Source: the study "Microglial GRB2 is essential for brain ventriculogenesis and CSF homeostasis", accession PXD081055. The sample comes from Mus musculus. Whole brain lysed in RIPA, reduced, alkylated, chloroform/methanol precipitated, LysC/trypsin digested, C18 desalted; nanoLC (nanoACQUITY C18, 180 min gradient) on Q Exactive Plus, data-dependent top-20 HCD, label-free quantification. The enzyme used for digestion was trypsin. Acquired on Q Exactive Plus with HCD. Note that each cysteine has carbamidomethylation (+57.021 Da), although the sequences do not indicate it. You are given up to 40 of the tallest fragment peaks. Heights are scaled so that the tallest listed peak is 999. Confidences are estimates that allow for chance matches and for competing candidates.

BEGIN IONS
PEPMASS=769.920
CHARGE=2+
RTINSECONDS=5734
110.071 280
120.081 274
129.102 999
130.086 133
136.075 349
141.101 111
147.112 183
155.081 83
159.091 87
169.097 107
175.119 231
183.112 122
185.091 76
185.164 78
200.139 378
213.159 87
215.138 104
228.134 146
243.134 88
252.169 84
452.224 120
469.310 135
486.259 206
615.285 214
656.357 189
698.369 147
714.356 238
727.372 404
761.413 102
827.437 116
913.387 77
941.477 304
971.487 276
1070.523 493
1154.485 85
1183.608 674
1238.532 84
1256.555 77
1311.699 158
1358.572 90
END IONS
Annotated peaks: 175.119 (y1 +R), 452.224 (y3 +YN), 615.285 (y4 +Y), 714.356 (y5 +V), 827.437 (y6 +L), 941.477 (y7 +N), 1070.523 (y8 +E), 1183.608 (y9 +L), 1311.699 (y10 +K), 656.357 (y10(2+)), 228.134 (b2 +NL), 469.310 (b4 +KL), 200.139 (a2), 761.413 (prec-17(2+)), 185.164 (internal-LV-28), 213.159 (internal-LV), 215.138 (internal-LE-28), 243.134 (internal-LE), 136.075 (Y immonium)
Best candidate: NLKLENLVYYNR
Confidence: very high
Mods: none
Monoisotopic mass: 1537.8253 Da
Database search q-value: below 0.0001
From protein: CaM kinase-like vesicle-associated protein (Camkv, Q3UHL1)
Position in protein: 145-156
Taxon: Mus musculus